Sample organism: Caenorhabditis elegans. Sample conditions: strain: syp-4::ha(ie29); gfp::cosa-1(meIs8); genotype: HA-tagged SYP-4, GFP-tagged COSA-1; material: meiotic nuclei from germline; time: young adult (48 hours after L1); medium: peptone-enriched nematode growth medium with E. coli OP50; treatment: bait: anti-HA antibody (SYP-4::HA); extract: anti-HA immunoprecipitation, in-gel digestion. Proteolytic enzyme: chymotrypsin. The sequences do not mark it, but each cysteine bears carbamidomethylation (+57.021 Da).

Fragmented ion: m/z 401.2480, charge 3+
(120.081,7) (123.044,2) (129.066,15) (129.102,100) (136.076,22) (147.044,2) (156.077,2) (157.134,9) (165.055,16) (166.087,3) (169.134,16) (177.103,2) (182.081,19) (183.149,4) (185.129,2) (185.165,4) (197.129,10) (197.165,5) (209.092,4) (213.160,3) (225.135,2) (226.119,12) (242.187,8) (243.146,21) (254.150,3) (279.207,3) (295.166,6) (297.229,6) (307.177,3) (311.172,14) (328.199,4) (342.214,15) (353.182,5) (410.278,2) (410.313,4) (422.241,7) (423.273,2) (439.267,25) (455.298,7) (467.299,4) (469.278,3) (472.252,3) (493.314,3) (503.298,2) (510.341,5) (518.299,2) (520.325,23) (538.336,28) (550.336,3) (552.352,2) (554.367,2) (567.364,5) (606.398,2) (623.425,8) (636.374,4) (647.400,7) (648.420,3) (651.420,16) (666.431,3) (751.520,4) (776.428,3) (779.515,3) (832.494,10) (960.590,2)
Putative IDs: {"GAIKPVNKVLY": 0.99}
Formula: C57H96N14O14; Explained intensity: 15%; Bond coverage: 7 of 10; Source protein: Glutamate dehydrogenase (gdh-1, Q23621); Residues: 85-95; Residues the ladder does not order: G1-A2, N7-V9
Explained peaks:
mz,ion
129.07,b2
136.08,Imm-Y
182.08,y1
295.17,y2
467.30,b5
636.37,y5
832.49,y7
960.59,y8